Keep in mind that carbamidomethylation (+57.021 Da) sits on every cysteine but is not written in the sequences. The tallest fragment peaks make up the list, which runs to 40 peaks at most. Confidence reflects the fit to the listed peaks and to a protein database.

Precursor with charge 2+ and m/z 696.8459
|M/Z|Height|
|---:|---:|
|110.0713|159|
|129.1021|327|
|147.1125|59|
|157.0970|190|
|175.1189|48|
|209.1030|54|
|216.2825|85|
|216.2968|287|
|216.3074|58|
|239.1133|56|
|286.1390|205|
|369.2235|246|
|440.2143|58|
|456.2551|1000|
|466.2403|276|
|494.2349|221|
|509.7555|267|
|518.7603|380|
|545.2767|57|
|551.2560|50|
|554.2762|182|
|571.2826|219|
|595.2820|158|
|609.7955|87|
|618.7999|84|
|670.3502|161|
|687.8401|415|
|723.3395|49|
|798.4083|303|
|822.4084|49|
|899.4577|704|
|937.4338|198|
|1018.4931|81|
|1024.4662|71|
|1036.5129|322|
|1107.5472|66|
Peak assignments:
  175.1189 y1+ +R
  369.2235 y3+ +PP
  456.2551 y4+ +S
  571.2826 y5+ +D
  670.3502 y6+ +V
  798.4083 y7+ +Q
  899.4577 y8+ +T
  1036.5129 y9+ +H
  518.7603 y9++
  1107.5472 y10+ +A
  554.2762 y10++
  618.7999 y11++ +E
  157.0970 b2+ +GV
  286.1390 b3+ +E
  494.2349 b5+ +AH
  595.2820 b6+ +T
  723.3395 b7+ +Q
  822.4084 b8+ +V
  937.4338 b9+ +D
  1024.4662 b10+ +S
  609.7955 b12++ +PP
  509.7555 y9-H2O++
  545.2767 y10-H2O++
  129.1021 a2+
  466.2403 a5+
  687.8401 precursor-H2O++
  209.1030 internal-AH
  239.1133 internal-HT
  110.0713 immonium H
ID: GVEAHTQVDSPPR, probability 99%
Molecular formula: C58H93N19O21
Bond coverage: 10 of 12
Measured neutral mass: 1391.677 Da
Residues the ladder does not order: G1-V2

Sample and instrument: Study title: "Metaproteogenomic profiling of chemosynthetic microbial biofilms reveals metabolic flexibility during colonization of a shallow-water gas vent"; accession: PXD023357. The proteins were cleaved with trypsin.